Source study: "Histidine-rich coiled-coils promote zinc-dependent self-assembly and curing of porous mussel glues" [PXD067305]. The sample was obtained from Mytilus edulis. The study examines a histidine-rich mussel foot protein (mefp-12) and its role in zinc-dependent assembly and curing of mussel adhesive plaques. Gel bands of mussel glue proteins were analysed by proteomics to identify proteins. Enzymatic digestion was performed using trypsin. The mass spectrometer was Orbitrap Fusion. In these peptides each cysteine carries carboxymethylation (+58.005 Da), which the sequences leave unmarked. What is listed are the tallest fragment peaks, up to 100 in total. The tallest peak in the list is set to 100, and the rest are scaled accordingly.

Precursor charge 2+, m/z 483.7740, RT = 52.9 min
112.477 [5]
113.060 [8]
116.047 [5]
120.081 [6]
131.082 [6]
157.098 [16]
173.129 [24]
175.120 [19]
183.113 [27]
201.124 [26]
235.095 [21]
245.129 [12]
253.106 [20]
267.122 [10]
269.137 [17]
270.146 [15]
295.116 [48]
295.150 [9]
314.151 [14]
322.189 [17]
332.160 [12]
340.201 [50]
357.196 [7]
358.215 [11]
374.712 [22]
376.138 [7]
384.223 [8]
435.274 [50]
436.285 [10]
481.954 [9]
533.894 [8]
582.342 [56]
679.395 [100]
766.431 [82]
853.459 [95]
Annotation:
F immonium 120.08
a2 173.13
y1 175.12
b2-H2O 183.11
b2 201.12
int. PF 245.13
b3-H2O 270.15
int. SPF-H2O 314.15
y2 322.19
int. SPF 332.16
y5 2+ 340.20
int. PFL 358.22
y6-H2O 2+ 374.71
y3 435.27
y4 582.34
y5 679.40
y6 766.43
y7 853.46
Proposed peptide: ISSPFLFR, near certain
Modified residues: none | Formula: C47H71N11O11 | Calculated monoisotopic mass: 965.5335 Da | Precursor error: -0.0 ppm | Explained intensity: 75%